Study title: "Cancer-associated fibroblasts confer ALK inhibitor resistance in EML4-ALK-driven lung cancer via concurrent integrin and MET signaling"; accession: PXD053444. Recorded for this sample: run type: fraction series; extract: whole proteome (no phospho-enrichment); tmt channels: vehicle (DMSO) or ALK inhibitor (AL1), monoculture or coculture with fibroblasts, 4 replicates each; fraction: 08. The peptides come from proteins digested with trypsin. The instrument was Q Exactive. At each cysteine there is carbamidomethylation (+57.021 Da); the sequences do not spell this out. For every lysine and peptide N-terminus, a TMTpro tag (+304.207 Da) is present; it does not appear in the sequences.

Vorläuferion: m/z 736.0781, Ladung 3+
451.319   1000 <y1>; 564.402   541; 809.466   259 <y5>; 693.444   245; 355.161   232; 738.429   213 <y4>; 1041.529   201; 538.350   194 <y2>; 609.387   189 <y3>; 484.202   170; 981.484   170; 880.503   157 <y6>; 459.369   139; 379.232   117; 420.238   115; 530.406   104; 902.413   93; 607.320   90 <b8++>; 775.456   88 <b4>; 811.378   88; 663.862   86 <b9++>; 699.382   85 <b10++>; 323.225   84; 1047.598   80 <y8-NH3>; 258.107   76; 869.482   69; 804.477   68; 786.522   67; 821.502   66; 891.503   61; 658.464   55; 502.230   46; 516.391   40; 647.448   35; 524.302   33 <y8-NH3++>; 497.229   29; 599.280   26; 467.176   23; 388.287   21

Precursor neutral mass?
M = (m/z − 1.00728) × 3 = 2205.212 Da.

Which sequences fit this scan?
{"ELEVHTEALAAEASK": "99%"}

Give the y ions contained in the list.
y1, y2, y3, y4, y5 and y6.

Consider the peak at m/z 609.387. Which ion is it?
m/z 609.387 is due to y3, that is, the last 3 residues (ASK), charge 1+.

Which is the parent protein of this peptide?
Serine/threonine-protein kinase MRCK alpha (CDC42BPA, Q5VT25), residues 630 to 644.